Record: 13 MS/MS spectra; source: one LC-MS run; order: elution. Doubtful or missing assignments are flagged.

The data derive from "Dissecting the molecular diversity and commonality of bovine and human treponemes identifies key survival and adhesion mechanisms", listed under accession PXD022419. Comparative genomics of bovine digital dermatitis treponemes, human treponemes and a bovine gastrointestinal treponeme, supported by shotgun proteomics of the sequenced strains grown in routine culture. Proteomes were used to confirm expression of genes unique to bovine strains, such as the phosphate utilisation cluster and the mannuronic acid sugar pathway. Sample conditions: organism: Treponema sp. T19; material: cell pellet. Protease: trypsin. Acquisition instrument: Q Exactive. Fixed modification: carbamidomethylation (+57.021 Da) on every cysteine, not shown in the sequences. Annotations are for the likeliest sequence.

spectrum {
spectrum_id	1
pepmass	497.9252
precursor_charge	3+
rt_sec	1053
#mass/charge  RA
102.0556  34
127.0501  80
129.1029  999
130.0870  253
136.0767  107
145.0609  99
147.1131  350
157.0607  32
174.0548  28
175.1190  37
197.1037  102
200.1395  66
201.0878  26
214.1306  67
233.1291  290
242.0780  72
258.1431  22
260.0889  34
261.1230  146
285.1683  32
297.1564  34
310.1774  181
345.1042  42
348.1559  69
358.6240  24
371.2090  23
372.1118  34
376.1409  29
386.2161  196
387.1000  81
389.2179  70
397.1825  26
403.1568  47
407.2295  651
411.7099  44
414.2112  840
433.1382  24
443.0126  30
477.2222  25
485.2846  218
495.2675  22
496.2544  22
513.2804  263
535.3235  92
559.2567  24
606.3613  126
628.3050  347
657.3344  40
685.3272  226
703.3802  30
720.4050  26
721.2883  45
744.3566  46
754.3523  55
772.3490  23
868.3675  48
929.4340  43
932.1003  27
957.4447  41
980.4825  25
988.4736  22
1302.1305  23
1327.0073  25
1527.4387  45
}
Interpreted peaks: nothing assigned
Putative peptide: unknown

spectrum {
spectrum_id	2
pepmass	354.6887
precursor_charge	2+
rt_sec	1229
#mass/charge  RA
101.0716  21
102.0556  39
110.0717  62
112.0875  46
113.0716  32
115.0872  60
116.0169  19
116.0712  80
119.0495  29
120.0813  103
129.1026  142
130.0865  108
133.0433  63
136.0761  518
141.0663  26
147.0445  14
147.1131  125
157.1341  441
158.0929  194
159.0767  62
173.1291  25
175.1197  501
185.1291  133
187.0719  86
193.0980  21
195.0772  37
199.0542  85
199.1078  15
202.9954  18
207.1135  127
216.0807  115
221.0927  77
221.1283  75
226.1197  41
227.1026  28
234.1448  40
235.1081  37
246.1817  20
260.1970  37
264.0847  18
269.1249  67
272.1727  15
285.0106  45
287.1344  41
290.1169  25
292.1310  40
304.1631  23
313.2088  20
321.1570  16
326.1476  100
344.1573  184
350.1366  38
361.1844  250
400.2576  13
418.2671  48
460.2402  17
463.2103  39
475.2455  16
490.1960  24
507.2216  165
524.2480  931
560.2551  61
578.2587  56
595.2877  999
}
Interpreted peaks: nothing assigned
Putative peptide: no peptide assigned

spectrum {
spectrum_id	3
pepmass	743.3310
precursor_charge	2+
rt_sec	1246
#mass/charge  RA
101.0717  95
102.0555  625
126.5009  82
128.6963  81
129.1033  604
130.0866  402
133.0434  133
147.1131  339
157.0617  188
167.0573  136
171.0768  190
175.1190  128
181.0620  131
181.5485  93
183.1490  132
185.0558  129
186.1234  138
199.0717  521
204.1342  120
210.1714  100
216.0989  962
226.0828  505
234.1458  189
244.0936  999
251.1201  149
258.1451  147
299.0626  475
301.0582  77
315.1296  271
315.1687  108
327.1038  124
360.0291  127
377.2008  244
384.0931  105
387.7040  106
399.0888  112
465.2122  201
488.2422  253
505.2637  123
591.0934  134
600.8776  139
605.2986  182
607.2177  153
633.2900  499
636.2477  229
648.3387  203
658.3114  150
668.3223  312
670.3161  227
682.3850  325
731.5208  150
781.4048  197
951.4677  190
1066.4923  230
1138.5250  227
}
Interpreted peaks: nothing assigned
Putative peptide: no confident match

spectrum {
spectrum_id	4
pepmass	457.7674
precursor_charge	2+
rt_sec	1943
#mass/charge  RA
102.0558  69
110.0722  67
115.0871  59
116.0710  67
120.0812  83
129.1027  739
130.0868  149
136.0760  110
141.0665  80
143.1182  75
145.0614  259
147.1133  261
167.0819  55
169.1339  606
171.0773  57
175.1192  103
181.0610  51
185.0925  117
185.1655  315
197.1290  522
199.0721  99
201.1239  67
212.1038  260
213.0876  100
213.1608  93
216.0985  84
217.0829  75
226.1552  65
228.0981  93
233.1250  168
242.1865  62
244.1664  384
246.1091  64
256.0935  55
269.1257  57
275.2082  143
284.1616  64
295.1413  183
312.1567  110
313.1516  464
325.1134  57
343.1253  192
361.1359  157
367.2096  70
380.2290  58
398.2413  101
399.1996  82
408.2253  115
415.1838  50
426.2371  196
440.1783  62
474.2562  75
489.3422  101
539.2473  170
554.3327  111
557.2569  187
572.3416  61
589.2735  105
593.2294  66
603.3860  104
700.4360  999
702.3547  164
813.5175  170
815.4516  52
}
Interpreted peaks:
102.0558  imm. E
129.1027  y(1)-H2O
130.0868  y(1)-NH3
147.1133  y(1)
185.1655  a(2)
213.1608  b(2)
226.1552  y(2)-H2O
244.1664  y(2)
295.1413  y(5)++
408.2253  y(7)++
474.2562  y(4)
589.2735  y(5)
702.3547  y(6)
815.4516  y(7)
Putative peptide: VLIDTEPK [probable, 85%]
Matched intensity: 28% | Backbone bonds with an ion: 6 of 7

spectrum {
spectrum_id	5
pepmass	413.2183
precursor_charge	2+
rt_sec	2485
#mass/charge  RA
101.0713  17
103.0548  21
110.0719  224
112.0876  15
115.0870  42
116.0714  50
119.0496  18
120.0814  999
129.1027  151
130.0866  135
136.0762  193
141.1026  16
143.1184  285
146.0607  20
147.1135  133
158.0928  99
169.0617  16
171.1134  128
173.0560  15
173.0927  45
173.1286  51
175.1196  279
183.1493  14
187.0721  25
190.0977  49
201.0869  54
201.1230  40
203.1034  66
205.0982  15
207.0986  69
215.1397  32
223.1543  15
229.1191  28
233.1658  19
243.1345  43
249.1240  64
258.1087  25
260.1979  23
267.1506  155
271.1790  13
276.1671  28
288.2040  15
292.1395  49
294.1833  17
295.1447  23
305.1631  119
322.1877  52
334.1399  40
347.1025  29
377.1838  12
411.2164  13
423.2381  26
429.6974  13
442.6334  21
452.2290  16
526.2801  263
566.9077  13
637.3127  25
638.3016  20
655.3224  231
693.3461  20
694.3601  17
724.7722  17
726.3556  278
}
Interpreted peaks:
112.0876  imm. R-NH3
120.0814  imm. F
143.1184  a(2)
158.0928  y(1)-NH3
169.0617  int. EG-H2O
171.1134  b(2)
173.0927  int. AE-CO
175.1196  y(1)
187.0721  int. EG
201.0869  int. AE
205.0982  int. GF
258.1087  int. AEG
267.1506  int. FF-CO
295.1447  int. FF
305.1631  y(2)-NH3
322.1877  y(2)
334.1399  int. EGF
452.2290  y(3)-NH3
526.2801  y(4)
637.3127  y(5)-H2O
638.3016  y(5)-NH3
655.3224  y(5)
726.3556  y(6)
Putative peptide: VAEGFFR [probable, 85%]
Matched intensity: 63% | Backbone bonds with an ion: 5 of 6

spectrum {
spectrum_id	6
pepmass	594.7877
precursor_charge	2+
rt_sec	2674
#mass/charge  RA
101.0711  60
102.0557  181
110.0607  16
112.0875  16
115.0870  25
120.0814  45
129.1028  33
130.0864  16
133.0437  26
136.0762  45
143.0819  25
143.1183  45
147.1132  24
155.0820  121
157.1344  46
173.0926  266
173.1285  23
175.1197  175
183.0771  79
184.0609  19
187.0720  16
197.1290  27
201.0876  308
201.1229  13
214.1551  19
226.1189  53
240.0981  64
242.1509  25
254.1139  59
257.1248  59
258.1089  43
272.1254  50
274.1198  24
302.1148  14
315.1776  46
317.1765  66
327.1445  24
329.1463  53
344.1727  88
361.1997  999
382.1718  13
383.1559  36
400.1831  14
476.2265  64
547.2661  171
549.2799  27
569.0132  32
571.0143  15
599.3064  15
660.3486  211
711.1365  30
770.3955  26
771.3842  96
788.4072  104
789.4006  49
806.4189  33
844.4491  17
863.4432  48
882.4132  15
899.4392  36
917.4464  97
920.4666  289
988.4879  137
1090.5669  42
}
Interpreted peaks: nothing assigned
Putative peptide: unknown
Part of the spectrum fits: VGIGGGSICITR, charge 2, m/z 595.32; its peaks: y(1) 175.1197, y(4) 549.2799, y(7) 806.4189, y(8) 863.4432, y(9) 920.4666, y(11) 1090.5669

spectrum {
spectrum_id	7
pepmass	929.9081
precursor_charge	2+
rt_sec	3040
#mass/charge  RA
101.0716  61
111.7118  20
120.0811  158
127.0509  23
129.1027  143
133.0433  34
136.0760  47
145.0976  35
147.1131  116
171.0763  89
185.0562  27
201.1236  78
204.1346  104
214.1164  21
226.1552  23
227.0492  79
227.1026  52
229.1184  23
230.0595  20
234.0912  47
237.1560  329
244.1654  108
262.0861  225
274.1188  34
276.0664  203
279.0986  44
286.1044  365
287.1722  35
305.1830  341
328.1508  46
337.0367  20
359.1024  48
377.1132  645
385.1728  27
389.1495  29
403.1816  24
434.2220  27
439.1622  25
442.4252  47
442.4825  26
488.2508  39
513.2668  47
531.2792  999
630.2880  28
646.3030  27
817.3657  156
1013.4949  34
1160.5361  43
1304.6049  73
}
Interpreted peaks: nothing assigned
Putative peptide: not identified
Part of the spectrum fits: TCDIGSFM(ox)LGNDPETGK, charge 2, m/z 929.41; its peaks: y(1) 147.1131, y(2) 204.1346, b(2) 262.0861, y(3) 305.1830, b(3) 377.1132, y(4) 434.2220, y(5) 531.2792, y(6) 646.3030, y(8) 817.3657

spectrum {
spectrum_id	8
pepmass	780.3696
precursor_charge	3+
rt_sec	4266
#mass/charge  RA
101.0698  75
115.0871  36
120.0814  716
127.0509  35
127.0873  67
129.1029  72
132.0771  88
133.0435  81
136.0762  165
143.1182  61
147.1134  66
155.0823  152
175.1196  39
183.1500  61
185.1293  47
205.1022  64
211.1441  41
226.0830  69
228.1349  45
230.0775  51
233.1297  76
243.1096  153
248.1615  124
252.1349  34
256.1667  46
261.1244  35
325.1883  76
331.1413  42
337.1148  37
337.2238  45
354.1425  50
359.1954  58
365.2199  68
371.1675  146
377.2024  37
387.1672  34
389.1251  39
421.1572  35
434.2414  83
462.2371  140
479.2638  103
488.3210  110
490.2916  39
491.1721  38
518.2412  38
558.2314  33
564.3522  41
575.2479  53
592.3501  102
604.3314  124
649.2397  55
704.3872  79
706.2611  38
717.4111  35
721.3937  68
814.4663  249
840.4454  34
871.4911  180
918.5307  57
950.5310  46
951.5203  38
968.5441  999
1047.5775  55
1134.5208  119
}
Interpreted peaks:
101.0698  imm. Q
120.0814  imm. F
129.1029  y(1)-H2O
147.1134  y(1)
226.0830  b(2)-NH3
243.1096  b(2)
354.1425  b(3)-NH3
371.1675  b(3)
462.2371  int. VFQS
518.2412  b(4)
604.3314  y(5)
Putative peptide: NQQFNWHGDFVFQSEKEAK [favoured, 70%]

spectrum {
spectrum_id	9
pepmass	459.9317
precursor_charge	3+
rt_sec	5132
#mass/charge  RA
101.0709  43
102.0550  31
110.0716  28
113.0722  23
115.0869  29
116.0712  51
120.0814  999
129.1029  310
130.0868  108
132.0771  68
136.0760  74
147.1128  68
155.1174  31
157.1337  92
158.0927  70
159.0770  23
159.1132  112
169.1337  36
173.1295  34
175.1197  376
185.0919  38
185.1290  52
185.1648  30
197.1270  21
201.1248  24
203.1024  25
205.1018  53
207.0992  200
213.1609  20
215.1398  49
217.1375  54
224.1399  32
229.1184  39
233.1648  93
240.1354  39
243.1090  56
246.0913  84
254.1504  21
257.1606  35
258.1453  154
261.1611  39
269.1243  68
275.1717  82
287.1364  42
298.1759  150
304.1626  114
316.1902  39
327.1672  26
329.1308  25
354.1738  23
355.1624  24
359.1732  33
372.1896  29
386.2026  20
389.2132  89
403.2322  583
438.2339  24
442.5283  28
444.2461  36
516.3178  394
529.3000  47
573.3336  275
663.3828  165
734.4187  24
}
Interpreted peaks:
102.0550  imm. E
120.0814  imm. F
158.0927  y(1)-NH3
159.0770  int. SA
159.1132  a(2)
173.1295  int. IS-CO
175.1197  y(1)
185.1648  int. IV-CO
201.1248  int. IS
213.1609  int. IV
229.1184  int. VE
233.1648  int. FI-CO
240.1354  int. KE-H2O
258.1453  int. KE
261.1611  int. FI
287.1364  y(2)-NH3
298.1759  b(3)-NH3
304.1626  y(2)
386.2026  y(3)-NH3
403.2322  y(3)
444.2461  b(4)
516.3178  y(4)
529.3000  b(10)-NH3++
663.3828  y(5)
734.4187  y(6)
Putative peptide: SVKEISAFIVER [probable, 95%]
Matched intensity: 60% | Backbone bonds with an ion: 7 of 11

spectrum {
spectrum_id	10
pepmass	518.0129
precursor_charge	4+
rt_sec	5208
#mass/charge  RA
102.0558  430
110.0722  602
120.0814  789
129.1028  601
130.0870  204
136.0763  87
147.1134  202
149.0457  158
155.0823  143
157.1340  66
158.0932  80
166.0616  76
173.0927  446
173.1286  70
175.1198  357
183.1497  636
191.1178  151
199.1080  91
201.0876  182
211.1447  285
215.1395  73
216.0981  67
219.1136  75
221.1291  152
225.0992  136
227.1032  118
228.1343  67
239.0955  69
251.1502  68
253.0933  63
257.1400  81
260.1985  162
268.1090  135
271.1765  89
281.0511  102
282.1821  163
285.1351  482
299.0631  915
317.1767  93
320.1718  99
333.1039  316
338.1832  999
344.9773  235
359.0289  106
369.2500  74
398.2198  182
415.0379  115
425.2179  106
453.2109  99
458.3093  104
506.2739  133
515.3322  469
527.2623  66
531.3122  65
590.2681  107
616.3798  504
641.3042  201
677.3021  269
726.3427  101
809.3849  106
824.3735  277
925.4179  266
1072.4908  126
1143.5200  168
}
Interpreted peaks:
102.0558  imm. E
110.0722  imm. H
120.0814  imm. F
129.1028  y(1)-H2O
130.0870  y(1)-NH3
147.1134  y(1)
257.1400  a(2)
260.1985  y(2)
285.1351  b(2)
398.2198  b(3)
527.2623  b(4)
531.3122  y(5)
641.3042  b(5)
Putative peptide: FHLENPELDGKEEAAELK [probable, 90%]
Matched intensity: 29% | Backbone bonds with an ion: 7 of 17

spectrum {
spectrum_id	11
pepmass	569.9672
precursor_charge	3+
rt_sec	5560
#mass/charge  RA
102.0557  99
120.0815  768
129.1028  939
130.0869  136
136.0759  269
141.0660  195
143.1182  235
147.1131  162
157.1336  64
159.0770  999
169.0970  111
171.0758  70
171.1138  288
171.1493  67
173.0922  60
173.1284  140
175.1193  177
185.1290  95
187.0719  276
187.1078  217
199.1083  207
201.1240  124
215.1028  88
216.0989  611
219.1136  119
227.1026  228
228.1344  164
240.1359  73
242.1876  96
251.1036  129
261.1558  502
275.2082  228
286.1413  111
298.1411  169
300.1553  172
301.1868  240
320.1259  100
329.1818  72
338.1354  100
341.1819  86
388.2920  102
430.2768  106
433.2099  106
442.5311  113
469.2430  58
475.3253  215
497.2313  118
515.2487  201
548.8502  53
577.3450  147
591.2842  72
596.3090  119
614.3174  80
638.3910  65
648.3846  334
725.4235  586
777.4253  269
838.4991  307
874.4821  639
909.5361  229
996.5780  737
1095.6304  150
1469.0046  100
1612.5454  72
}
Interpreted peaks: nothing assigned
Putative peptide: unassigned
Part of the spectrum fits: GESLDAFIPEAFALAR, charge 3, m/z 569.63; its peaks: y(1) 175.1193, b(2) 187.0719, y(4) 430.2768, y(5) 577.3450, y(6) 648.3846, y(7) 777.4253, y(8) 874.4821

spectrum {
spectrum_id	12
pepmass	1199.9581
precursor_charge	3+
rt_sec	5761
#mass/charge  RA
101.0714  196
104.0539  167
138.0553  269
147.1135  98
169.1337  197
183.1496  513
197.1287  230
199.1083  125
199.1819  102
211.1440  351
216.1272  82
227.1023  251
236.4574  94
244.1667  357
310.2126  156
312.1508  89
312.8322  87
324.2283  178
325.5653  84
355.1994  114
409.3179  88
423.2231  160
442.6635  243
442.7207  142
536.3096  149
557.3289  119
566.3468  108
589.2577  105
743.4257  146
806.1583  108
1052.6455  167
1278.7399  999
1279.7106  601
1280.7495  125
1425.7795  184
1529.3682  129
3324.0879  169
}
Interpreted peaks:
101.0714  imm. Q
104.0539  imm. M
147.1135  y(1)
244.1667  y(2)
310.2126  int. PVI
324.2283  int. PIL
355.1994  y(3)-H2O
423.2231  int. PEPV
536.3096  int. PEPVI
557.3289  y(5)
743.4257  y(7)
1052.6455  y(10)
1278.7399  y(12)
1425.7795  y(13)
Putative peptide: LAQTGDTLGSEGMPILLESMQFPEPVISVAIEPK [uncertain, 60%]

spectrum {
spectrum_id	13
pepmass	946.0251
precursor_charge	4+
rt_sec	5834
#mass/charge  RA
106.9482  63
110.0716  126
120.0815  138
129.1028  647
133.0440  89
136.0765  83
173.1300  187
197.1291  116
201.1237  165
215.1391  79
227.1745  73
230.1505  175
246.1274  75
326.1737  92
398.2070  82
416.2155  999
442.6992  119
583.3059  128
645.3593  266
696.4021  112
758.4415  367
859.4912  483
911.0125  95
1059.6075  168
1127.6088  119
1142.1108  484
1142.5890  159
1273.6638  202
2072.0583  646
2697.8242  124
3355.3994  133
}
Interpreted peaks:
129.1028  y(1)-H2O
133.0440  imm. C(cam)
173.1300  int. IS-CO
197.1291  int. LT-H2O
201.1237  int. IS
215.1391  int. LT
227.1745  int. LI
230.1505  int. TK
326.1737  int. DPL
398.2070  y(4)-H2O
416.2155  y(4)
645.3593  y(6)
758.4415  y(7)
859.4912  y(8)
1059.6075  y(10)
2072.0583  b(18)
Putative peptide: GTCLEINKDELISLIKEDPLIIDVSLTITKPGDK [uncertain, 60%]